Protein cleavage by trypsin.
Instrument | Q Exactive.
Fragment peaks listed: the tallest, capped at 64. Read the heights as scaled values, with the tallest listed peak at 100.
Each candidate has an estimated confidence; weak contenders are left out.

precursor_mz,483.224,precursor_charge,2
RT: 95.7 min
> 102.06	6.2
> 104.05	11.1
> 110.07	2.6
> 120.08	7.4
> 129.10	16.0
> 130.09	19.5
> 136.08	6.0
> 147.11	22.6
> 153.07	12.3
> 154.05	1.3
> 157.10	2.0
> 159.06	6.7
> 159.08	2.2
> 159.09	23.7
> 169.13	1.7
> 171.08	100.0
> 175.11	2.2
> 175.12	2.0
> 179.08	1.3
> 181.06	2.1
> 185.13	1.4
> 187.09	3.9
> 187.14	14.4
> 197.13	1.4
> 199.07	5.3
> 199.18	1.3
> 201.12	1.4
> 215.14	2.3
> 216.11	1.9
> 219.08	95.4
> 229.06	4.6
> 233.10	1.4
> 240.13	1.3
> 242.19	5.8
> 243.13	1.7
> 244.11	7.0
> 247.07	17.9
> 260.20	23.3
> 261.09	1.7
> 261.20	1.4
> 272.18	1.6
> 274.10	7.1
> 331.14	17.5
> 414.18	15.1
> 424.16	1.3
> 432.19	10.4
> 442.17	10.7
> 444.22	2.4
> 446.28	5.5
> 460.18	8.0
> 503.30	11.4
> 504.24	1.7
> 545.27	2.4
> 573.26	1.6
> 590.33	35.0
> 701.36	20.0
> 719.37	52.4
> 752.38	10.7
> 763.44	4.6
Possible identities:
1. DMESGWLK | 99%
Calculated monoisotopic mass: 964.4324 Da; Matched intensity: 63%; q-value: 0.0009; Observed mass: 964.433 Da; Order not shown by the fragments: D1-M2
Annotated peaks: 102.06 is immonium E, 104.05 is immonium M, 129.10 is y1-H2O, 130.09 is y1-NH3, 147.11 is y1, 159.09 is immonium W, 216.11 is internal GW-CO, 219.08 is a2, 229.06 is b2-H2O, 233.10 is internal ME-CO, 242.19 is y2-H2O, 244.11 is internal GW, 247.07 is b2, 260.20 is y2, 261.09 is internal ME, 274.10 is internal ESG, 331.14 is internal SGW, 444.22 is internal SGWL, 446.28 is y3, 460.18 is internal ESGW, 503.30 is y4, 590.33 is y5, 701.36 is y6-H2O, 719.37 is y6